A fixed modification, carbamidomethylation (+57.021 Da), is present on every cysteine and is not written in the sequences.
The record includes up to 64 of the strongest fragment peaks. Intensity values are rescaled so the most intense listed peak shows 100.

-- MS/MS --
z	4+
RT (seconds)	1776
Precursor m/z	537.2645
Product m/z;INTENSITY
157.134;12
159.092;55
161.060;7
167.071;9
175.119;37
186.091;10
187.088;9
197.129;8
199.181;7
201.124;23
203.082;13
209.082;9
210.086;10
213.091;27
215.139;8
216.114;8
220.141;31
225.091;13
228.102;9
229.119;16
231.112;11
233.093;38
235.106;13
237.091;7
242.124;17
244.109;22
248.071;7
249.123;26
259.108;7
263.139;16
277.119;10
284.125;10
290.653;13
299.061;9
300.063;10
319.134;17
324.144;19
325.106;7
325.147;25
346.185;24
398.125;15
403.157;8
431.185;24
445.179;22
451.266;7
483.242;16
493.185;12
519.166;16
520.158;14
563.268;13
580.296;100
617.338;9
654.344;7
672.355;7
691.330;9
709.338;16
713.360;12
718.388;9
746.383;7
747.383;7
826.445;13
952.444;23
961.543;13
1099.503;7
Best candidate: VELKDSVFEFGWEPHGNR (0.99)
PTMs: none
Precursor mass error: +0.4 ppm
Share of listed intensity explained: 38%
Bonds covered: 9 of 17
Protein: Eukaryotic translation initiation factor 3 subunit B (PRT1, P06103)
Measured neutral mass: 2145.029 Da
Residues the ladder does not order: V1-E2, L3-S6, V7-E9, G11-W12, G16-N17
Fragment matches: y5 = 580.296, imm W = 159.092, y1 = 175.119, y3 = 346.185, a2 = 201.124, y8 = 952.444, y4++ = 242.124, y6 = 709.338, b2 = 229.119, y4 = 483.242, y5++ = 290.653, y5-NH3 = 563.268, y6-H2O = 691.330, b6-H2O = 654.344, y9 = 1099.503, b6 = 672.355

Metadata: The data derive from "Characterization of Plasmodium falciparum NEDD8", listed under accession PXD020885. The origin of the sample is Saccharomyces cerevisiae. Conditions of this sample: strain: BY4741; material: anti-HA immunoprecipitate of cell lysate; genotype: rub1 deletion expressing HA-tagged P. falciparum NEDD8; treatment: anti-HA immunoprecipitation; medium: YPD; extract: in-gel tryptic digest. For digestion, trypsin was used. Acquisition details: instrument Q Exactive HF, fragmentation HCD.